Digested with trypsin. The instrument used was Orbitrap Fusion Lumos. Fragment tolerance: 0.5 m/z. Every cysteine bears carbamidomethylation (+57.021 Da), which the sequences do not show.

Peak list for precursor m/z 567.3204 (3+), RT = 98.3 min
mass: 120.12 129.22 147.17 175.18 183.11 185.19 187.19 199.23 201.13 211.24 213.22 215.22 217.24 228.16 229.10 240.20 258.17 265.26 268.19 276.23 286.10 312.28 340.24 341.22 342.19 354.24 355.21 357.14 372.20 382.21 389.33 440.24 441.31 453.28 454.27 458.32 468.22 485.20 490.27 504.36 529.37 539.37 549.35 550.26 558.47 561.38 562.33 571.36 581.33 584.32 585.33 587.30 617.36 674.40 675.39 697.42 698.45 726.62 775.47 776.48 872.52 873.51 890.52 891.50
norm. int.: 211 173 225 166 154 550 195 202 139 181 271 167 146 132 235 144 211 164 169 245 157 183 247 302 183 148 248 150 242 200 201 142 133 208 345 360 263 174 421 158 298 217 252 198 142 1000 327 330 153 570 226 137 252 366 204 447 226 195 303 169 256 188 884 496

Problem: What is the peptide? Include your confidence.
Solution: LVQQDLIDTLATLEK
Estimated probability: 99%

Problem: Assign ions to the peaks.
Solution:
147.17 y1 +K
276.23 y2 +E
389.33 y3 +L
490.27 y4 +T
561.38 y5 +A
674.40 y6 +L
775.47 y7 +T
890.52 y8 +D
213.22 b2 +LV
341.22 b3 +Q
584.32 b5 +QD
697.42 b6 +L
258.17 y2-18
372.20 y3-17
454.27 b8-18^2
185.19 a2
562.33 y5 iso1
585.33 b5 iso1
675.39 y6 iso1
698.45 b6 iso1
776.48 y7 iso1
891.50 y8 iso1

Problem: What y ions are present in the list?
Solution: y1, y2, y3, y4, y5, y6, y7 and y8.

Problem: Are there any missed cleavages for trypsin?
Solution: No, none.

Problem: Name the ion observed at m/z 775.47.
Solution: Assignment for m/z 775.47: y7, i.e. the last 7 residues (TLATLEK), charge 1+.

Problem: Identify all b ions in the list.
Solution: b2, b3, b5 and b6.